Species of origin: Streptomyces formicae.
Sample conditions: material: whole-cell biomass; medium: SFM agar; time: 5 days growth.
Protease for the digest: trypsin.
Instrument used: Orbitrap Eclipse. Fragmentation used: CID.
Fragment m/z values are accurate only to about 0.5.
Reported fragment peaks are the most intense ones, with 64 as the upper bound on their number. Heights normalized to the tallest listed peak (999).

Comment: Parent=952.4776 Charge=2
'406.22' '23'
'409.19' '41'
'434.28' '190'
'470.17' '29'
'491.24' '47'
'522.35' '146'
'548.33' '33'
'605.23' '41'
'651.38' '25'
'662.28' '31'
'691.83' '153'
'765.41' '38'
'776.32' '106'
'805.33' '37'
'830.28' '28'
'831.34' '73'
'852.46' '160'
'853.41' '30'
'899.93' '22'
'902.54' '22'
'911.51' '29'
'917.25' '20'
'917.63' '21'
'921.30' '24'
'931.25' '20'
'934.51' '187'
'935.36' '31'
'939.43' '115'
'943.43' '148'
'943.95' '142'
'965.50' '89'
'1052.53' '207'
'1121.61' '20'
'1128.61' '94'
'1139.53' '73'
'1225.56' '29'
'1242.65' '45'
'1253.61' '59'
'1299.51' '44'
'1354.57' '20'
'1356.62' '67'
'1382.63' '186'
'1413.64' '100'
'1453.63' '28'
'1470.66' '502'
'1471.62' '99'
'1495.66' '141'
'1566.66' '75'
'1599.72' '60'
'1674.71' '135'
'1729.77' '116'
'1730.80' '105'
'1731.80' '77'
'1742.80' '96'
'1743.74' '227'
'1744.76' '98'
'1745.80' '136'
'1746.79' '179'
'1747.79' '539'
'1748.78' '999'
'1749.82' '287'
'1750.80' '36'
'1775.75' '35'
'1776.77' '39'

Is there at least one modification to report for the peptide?
Yes. What should be reported: a TMTpro tag on the N-terminus.

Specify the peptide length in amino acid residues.
A total of 15 residues.

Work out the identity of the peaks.
409.19 = y(3) +AYR; 522.35 = y(4) +I; 651.38 = y(5) +E; 765.41 = y(6) +N; 852.46 = y(7) +S; 965.50 = y(8) +L; 1128.61 = y(9) +Y; 1242.65 = y(10) +N; 1299.51 = y(11) +G; 1356.62 = y(12) +G; 1413.64 = y(13) +G; 1470.66 = y(14) +G; 434.28 = b(1) +(+304.21)-E; 491.24 = b(2) +G; 548.33 = b(3) +G; 605.23 = b(4) +G; 662.28 = b(5) +G; 776.32 = b(6) +N; 939.43 = b(7) +Y; 1052.53 = b(8) +L; 1139.53 = b(9) +S; 1253.61 = b(10) +N; 1382.63 = b(11) +E; 1495.66 = b(12) +I; 1566.66 = b(13) +A; 1729.77 = b(14) +Y; 1453.63 = y(14)-NH3; 921.30 = b(7)-H2O; 1121.61 = b(9)-H2O; 406.22 = a(1); 911.51 = a(7); 943.43 = precursor-H2O 2+; 853.41 = y(7) isotope; 1471.62 = y(14) isotope; 1730.80 = b(14) isotope

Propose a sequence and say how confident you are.
(+304.21)-EGGGGNYLSNEIAYR, probability 99%

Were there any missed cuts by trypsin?
Missed sites: 0.

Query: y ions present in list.
y3, y4, y5, y6, y7, y8, y9, y10, y11, y12, y13 and y14.